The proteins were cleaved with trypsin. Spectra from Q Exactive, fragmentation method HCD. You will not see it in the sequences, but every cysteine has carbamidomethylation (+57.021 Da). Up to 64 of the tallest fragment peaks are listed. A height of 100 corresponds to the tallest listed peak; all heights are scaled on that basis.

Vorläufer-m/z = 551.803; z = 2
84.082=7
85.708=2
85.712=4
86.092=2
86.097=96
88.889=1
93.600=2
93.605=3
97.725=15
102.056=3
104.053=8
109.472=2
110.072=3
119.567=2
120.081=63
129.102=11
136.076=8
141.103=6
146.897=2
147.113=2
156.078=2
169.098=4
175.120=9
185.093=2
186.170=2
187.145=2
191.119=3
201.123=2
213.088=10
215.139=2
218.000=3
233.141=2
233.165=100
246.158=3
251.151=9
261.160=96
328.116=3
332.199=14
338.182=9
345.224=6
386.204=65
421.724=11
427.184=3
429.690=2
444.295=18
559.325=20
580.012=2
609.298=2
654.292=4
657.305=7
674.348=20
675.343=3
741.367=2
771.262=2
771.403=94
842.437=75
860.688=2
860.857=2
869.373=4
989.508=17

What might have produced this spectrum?
1. IFAPDDVVAR 99%

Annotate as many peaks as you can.
imm(L/I) (86.097), imm(F) (120.081), internal-AP-CO (141.103), internal-AP (169.098), y1 (175.120), internal-PD-CO (185.093), internal-PD (213.088), a2 (233.165), y2 (246.158), b2 (261.160), internal-PDD (328.116), b3 (332.199), y3 (345.224), y7 2+ (386.204), y8 2+ (421.724), internal-PDDV (427.184), y4 (444.295), y5 (559.325), y6 (674.348), y7 (771.403), y8 (842.437), y9 (989.508)

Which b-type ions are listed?
b2 and b3.